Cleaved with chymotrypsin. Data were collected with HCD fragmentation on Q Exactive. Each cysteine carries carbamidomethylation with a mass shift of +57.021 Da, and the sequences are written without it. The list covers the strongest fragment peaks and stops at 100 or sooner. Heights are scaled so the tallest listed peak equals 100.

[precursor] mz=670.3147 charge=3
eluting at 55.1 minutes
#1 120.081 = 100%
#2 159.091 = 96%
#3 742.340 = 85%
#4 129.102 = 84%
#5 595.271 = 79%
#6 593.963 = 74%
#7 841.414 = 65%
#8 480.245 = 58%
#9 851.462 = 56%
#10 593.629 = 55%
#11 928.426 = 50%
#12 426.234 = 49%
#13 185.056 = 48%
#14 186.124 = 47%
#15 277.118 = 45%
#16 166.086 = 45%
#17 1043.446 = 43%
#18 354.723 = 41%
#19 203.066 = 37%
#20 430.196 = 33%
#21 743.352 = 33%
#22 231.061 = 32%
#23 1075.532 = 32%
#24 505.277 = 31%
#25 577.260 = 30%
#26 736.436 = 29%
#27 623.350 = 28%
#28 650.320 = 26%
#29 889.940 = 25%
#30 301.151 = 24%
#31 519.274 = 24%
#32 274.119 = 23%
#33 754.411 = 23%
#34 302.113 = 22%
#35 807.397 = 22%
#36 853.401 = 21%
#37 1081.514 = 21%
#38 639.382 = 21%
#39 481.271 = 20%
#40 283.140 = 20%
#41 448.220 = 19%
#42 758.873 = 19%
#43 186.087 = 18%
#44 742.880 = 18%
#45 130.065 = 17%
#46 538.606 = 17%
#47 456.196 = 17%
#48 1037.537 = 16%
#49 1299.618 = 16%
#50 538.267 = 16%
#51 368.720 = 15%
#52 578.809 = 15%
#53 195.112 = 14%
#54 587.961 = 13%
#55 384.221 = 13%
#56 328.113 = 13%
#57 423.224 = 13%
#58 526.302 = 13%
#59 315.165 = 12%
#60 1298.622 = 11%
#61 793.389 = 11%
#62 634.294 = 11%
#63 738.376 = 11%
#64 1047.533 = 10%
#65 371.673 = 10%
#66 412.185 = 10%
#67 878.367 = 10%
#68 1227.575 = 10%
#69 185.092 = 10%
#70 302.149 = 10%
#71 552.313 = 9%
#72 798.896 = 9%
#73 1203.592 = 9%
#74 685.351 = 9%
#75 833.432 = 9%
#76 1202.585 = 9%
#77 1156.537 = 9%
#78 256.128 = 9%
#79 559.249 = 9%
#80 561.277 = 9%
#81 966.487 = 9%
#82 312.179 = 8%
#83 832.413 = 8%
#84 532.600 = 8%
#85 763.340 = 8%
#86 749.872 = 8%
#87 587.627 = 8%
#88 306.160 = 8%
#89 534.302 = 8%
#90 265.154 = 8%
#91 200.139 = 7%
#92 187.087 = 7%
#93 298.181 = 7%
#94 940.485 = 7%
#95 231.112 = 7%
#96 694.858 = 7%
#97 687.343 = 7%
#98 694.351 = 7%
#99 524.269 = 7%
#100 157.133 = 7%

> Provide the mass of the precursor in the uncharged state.
Computed: 2007.922 Da. Method: (m/z − 1.00728) × 3.

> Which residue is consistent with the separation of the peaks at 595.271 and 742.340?
Gap of 147.069 observed, consistent with residue mass 147.068 for phenylalanine (F).

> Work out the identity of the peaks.
120.081,imm F
159.091,imm W
166.086,y1
185.092,internal-PS
186.124,internal-GK
195.112,internal-PP
200.139,internal-AK
203.066,a2
231.061,b2
256.128,internal-PSA
274.119,internal-DW-CO
277.118,y2-H2O
301.151,internal-DGK
302.113,internal-DW
315.165,internal-GKE
328.113,b3
371.673,y6++
384.221,internal-PSAK
423.224,y3
430.196,internal-DGKE
448.220,internal-FDGK
456.196,y7-NH3++
480.245,y4
552.313,internal-PPSAKA
561.277,y15+++
577.260,y5-H2O
593.629,y16+++
593.963,y16+++ 13C
595.271,y5
742.340,y6
832.413,y15-H2O++
841.414,y15++
853.401,b9
889.940,y16++
928.426,y7
966.487,b10
1043.446,y8
1081.514,b11
1156.537,y9
1227.575,y10

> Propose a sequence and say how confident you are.
DDPPSAKAAIDWFDGKEF - 0.99